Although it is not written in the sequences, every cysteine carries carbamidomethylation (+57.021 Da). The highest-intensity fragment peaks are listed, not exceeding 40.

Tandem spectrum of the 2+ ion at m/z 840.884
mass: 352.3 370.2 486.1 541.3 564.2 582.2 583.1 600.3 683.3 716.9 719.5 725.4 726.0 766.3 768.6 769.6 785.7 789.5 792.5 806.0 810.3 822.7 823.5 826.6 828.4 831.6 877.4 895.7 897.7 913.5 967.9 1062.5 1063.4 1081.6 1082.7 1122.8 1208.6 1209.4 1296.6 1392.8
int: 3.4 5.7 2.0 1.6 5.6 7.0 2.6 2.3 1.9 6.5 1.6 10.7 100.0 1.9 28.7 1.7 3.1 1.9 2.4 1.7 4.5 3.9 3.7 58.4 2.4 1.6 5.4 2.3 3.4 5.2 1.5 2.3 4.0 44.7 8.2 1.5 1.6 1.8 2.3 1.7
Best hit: ETPGSQPSEPCSGVSR[Label:13C(6)]
Match confidence: probable
Alternative assignments: n/a
PTMs: a heavy SILAC label on R16
Elemental formula: C60[13C]6H107N21O28S
Explained intensity: 61%
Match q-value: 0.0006
Source protein: Microtubule-associated protein 4 (Map4, P27546)
Location: 626-641
Measured neutral mass: 1679.753 Da
Peak identities:
768.6	y7
897.7	y8
1081.6	y10
726.0	y14++
600.3	b6
913.5	b9
1063.4	y10-H2O
716.9	y14-H2O++
582.2	b6-H2O
583.1	b6-H2O 13C
769.6	y7 13C
1082.7	y10 13C

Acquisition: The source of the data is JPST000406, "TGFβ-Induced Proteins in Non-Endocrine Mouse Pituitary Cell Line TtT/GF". The sample comes from Mus musculus. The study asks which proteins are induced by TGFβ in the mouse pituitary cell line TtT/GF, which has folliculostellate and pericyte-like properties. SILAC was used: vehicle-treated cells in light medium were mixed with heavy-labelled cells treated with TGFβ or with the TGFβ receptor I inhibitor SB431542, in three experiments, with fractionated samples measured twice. Sample details: strain: TtT/GF; material: cultured cells; silac mix: vehicle (light) and TGFβ (heavy); fraction: fraction 3. Digested with trypsin. Acquisition was done on LTQ Orbitrap. Fragment tolerance: 0.5 m/z.